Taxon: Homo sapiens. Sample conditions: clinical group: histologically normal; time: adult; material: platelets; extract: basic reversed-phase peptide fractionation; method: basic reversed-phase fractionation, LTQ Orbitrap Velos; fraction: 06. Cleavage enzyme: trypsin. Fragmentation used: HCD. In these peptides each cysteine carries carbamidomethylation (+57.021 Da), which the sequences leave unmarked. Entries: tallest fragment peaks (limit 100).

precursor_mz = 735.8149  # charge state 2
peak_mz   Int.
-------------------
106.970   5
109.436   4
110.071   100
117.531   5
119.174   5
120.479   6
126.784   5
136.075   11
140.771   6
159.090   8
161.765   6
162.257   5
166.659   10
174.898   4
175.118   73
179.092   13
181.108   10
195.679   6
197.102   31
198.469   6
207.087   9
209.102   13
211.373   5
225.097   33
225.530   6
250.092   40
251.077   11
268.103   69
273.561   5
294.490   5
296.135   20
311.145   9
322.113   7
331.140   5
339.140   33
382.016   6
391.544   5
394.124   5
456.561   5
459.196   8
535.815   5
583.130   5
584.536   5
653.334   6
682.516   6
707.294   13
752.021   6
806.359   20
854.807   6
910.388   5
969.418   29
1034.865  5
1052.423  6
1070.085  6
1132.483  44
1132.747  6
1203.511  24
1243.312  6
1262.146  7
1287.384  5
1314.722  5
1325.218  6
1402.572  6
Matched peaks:
y1 +R	175.118
y5	707.294
y6 +V	806.359
y7 +Y	969.418
y8 +Y	1132.483
y9 +A	1203.511
b2 +[Carbamyl]-SH	268.103
b3 +A	339.140
y3-NH3	459.196
b2-H2O	250.092
a3	311.145
internal-HA-CO	181.108
internal-HA	209.102
internal-VCA	331.140
H immonium	110.071
Y immonium	136.075
W immonium	159.090
Top candidate: [Carbamyl]-SHAYYVCAWDR [secure, 99%]
PTMs: carbamylation on the N-terminus
Calculated monoisotopic mass: 1469.6146 Da
Precursor error: +0.4 ppm
Intensity explained: 60%
Backbone bonds with an ion: 6 of 10
Protein: Myeloid-associated differentiation marker (MYADM, Q96S97)
Residues: 282-292
Neutral mass: 1469.615 Da
Order not fixed by the main ion series: S1-H2, C7-D10